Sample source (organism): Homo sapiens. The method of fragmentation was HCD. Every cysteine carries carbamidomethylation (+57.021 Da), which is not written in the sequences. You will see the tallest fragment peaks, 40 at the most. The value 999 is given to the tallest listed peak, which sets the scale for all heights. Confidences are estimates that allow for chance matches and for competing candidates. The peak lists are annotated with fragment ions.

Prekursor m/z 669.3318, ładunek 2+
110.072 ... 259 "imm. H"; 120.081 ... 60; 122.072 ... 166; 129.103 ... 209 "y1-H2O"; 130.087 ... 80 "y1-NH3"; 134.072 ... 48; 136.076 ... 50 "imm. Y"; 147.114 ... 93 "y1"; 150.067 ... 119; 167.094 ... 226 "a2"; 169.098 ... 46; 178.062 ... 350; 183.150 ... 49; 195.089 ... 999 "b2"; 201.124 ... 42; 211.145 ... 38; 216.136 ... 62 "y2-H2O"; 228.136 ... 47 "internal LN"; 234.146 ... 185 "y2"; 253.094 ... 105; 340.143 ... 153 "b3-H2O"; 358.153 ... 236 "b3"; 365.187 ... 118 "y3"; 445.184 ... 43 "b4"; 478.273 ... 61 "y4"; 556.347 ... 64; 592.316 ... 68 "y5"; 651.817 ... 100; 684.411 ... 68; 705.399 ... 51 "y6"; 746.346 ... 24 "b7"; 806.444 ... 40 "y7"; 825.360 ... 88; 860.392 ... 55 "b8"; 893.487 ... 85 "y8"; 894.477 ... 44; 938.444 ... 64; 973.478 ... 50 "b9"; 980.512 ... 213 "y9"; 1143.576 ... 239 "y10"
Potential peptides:
  GHYSSTLNLMSK (0.99)
Modifications: none; Elemental formula: C57H92N16O19S; Theoretical neutral mass: 1336.6445 Da; Explained intensity: 72%; From protein: Zinc finger and BTB domain-containing protein 39 (ZBTB39, O15060); Position in protein: 667-678; Residues whose order the peaks leave open: G1-H2